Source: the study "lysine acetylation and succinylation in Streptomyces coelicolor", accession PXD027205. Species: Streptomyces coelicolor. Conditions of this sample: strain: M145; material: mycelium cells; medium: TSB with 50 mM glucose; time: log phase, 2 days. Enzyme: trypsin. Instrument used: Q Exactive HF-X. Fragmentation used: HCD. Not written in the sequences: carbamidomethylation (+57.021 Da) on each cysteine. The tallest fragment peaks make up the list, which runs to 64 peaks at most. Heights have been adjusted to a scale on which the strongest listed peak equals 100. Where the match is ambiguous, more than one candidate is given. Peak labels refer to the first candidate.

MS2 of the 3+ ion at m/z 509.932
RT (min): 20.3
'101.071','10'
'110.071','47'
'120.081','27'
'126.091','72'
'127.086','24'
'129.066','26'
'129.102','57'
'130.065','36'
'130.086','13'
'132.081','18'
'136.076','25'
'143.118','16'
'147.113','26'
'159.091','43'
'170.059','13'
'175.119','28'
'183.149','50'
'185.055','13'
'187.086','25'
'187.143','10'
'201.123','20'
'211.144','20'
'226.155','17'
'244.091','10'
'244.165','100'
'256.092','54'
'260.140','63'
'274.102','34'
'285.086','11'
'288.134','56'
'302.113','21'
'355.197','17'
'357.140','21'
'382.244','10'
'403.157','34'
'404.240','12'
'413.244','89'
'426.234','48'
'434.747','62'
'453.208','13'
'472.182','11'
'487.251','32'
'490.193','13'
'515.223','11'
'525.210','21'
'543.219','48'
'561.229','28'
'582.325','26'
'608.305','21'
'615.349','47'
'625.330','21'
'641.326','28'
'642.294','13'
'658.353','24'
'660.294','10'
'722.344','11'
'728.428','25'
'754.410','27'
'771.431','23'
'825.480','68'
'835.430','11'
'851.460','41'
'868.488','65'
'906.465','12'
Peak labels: 147.113 = y1 | 244.165 = y2 | 487.251 = y4 | 658.353 = y5 | 771.431 = y6 | 868.488 = y7 | 434.747 = y7^2 | 288.134 = b2 | 403.157 = b3 | 490.193 = b4 | 561.229 = b5 | 660.294 = b6 | 129.102 = y1-H2O | 130.086 = y1-NH3 | 226.155 = y2-H2O | 355.197 = y3-H2O | 641.326 = y5-NH3 | 754.410 = y6-NH3 | 851.460 = y7-NH3 | 426.234 = y7-NH3^2 | 472.182 = b4-H2O | 543.219 = b5-H2O | 260.140 = a2 | 183.149 = int. PL-CO | 211.144 = int. PL | 244.091 = int. NE | 256.092 = int. DSA-H2O | 274.102 = int. DSA | 302.113 = int. WD | 382.244 = int. PLK[+43.0058] | 625.330 = int. PLK[+43.0058]NE | 159.091 = Imm-W
Candidate sequences:
- TWDSAVPLK[+43.0058]NEPK	highly likely
Mods: carbamylation on K9
Chemical formula: C68H106N18O22
Explained intensity: 57%
Protein match: Possible binding-protein-dependent transport lipoprotein (SCO7399, Q9L178)
Location: 87-99
Protein's organism: Streptomyces coelicolor